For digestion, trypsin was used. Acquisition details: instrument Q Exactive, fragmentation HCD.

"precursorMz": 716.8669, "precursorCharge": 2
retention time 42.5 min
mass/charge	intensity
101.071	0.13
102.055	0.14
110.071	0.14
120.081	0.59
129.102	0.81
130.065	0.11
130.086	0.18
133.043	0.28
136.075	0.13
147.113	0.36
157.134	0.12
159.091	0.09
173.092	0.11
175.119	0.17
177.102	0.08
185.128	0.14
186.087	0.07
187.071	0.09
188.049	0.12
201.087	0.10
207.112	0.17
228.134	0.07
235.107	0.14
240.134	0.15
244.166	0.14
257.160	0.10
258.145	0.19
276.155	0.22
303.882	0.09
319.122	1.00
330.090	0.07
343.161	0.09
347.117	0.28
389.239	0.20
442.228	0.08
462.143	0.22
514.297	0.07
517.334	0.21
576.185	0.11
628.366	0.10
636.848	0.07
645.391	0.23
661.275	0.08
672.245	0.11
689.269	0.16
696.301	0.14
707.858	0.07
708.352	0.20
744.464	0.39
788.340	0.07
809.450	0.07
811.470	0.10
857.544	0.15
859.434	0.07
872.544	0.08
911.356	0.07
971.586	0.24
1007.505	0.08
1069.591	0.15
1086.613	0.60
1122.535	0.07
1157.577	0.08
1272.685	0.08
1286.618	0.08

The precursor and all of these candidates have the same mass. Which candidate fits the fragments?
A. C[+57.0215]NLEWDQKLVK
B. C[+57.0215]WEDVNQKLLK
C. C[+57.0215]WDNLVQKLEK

Select C (C[+57.0215]WDNLVQKLEK).

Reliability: confident
Identified fragments:
101.071  Imm-Q
102.055  Imm-E
129.102  y(1)-H2O
130.086  y(1)-NH3
133.043  a(1)
147.113  y(1)
159.091  Imm-W
228.134  int(NL)
257.160  int(QK)
258.145  y(2)-H2O
276.155  y(2)
319.122  a(2)
343.161  int(DNL)
347.117  b(2)
389.239  y(3)
442.228  int(DNLV)
462.143  b(3)
517.334  y(4)
576.185  b(4)
628.366  y(5)-NH3
636.848  y(10)++
645.391  y(5)
661.275  a(5)
672.245  b(5)-NH3
689.269  b(5)
707.858  precursor-H2O++
708.352  precursor-NH3++
744.464  y(6)
788.340  b(6)
857.544  y(7)
971.586  y(8)
1069.591  y(9)-NH3
1086.613  y(9)
1157.577  b(9)
1272.685  y(10)
1286.618  b(10)